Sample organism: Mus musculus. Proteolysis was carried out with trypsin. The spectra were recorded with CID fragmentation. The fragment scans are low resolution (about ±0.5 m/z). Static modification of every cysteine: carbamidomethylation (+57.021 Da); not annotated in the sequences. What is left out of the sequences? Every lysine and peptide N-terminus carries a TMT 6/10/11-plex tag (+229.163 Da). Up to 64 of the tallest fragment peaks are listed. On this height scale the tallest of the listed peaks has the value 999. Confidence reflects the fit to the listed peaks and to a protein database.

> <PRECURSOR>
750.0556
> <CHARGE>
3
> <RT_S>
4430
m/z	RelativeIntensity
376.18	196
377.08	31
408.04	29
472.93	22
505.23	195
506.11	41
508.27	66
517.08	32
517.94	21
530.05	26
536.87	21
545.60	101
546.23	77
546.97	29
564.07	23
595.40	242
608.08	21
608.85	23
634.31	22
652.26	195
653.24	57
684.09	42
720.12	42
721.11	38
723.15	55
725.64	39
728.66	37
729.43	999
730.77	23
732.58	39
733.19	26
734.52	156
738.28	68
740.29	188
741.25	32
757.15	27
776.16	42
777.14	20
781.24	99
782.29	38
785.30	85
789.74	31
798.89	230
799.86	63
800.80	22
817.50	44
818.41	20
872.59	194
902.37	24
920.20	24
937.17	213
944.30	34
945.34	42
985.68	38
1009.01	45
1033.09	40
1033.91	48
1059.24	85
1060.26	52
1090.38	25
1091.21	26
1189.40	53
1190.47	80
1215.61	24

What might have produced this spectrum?
ATGGPYGSLGVDYEFEK, 99%

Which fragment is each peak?
595.40 b11++, 798.89 b14++, 937.17 b16++, 376.18 y1+, 505.23 y2+, 652.26 y3+, 872.59 b15++, 734.52 b13++, 545.60 b10++, 781.24 y4+, 1059.24 y6+, 653.24 y3+ M+1, 1189.40 b11+, 1060.26 y6+ M+1, 776.16 b6+, 506.11 y2+ M+1, 782.29 y4+ M+1, 944.30 y5+, 377.08 y1+ M+1, 1090.38 b10+, 1215.61 y8+, 634.31 y3-H2O+, 777.14 b6+ M+1

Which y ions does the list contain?
y1, y2, y3, y4, y5, y6 and y8.

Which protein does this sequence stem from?
Heat shock 70 kDa protein 12A (Hspa12a, Q8K0U4), residues 341 to 357.